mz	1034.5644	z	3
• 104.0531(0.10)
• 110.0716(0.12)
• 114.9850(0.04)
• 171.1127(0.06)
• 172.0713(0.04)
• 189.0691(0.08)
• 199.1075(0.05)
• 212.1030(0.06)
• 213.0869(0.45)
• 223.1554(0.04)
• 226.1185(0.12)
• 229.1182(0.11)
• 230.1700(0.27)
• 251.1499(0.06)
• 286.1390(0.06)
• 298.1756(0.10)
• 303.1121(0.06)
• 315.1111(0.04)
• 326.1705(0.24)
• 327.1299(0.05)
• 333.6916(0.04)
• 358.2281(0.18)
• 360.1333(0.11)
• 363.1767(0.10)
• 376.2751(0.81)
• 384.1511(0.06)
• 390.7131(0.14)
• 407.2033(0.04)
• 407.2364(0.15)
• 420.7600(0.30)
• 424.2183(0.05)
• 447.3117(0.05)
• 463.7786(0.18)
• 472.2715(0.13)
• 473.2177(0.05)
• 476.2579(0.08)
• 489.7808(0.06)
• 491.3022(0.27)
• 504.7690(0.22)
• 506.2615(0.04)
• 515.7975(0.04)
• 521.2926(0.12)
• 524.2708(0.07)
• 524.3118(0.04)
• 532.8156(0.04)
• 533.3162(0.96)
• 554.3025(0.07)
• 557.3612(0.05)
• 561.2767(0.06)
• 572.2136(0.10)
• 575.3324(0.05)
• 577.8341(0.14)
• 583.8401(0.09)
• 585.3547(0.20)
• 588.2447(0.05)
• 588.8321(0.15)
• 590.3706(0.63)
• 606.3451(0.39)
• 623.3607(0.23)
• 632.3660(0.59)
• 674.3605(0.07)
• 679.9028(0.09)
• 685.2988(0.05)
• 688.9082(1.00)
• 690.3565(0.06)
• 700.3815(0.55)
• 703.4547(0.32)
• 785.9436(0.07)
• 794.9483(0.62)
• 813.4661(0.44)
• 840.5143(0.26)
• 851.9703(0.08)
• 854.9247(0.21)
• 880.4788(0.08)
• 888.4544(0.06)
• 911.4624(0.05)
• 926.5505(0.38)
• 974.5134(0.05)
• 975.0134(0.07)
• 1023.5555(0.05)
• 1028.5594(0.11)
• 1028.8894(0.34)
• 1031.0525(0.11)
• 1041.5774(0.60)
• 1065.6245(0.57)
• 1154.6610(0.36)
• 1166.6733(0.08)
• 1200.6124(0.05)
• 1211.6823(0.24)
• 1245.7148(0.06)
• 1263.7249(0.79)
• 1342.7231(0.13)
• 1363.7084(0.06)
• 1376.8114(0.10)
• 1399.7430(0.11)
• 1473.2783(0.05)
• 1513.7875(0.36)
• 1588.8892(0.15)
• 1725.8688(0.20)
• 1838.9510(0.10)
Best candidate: (tmt)-QNIDIIDLGMGNPDLPTPQHIVDK(tmt) (99%)
Mods: a TMT 6/10/11-plex tag on the N-terminus and a TMT 6/10/11-plex tag on K24; Bonds covered: 21 of 23; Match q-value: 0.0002; Species: Oceanidesulfovibrio marinus; Neutral mass: 3100.671 Da
Interpreted peaks: 376.2751 is y1, 491.3022 is y2, 590.3706 is y3, 703.4547 is y4, 840.5143 is y5, 420.7600 is y5++, 1065.6245 is y7, 533.3162 is y7++, 1166.6733 is y8, 583.8401 is y8++, 1263.7249 is y9, 632.3660 is y9++, 1376.8114 is y10, 688.9082 is y10++, 1588.8892 is y12, 794.9483 is y12++, 851.9703 is y13++, 880.4788 is y14++, 974.5134 is y16++, 1031.0525 is y17++, 358.2281 is b1, 472.2715 is b2, 585.3547 is b3, 700.3815 is b4, 813.4661 is b5, 926.5505 is b6, 1041.5774 is b7, 1154.6610 is b8, 1211.6823 is b9, 1342.7231 is b10, 1399.7430 is b11, 1513.7875 is b12, 1725.8688 is b14, 1838.9510 is b15, 1363.7084 is b23++, 524.3118 is y7-H2O++, 575.3324 is y8-NH3++, 1245.7148 is y9-H2O, 623.3607 is y9-H2O++, 679.9028 is y10-H2O++, 785.9436 is y12-H2O++, 557.3612 is a3, 1028.5594 is prec-H2O+++, 1028.8894 is prec-NH3+++, 171.1127 is internal-LG, 172.0713 is internal-GN, 189.0691 is internal-GM, 199.1075 is internal-PT, 212.1030 is internal-NP, 213.0869 is internal-PD, 223.1554 is internal-HI-CO, 226.1185 is internal-PQ, 229.1182 is internal-ID, 251.1499 is internal-HI, 286.1390 is internal-DLG, 303.1121 is internal-MGN, 326.1705 is internal-PDL, 327.1299 is internal-NPD, 360.1333 is internal-GMGN, 363.1767 is internal-PQH, 384.1511 is internal-GNPD, 424.2183 is internal-PTPQ, 476.2579 is internal-PQHI, 524.2708 is internal-PDLPT, 561.2767 is internal-PTPQH, 674.3605 is internal-PTPQHI, 690.3565 is internal-PQHIVD, 104.0531 is imm M, 110.0716 is imm H, 230.1700 is intact tag, 975.0134 is y16++ M+1

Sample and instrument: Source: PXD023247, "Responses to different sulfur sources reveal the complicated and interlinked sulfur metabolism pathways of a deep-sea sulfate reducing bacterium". organism=Oceanidesulfovibrio marinus. Protein cleavage by trypsin. How were the spectra acquired? On Q Exactive Plus, using HCD.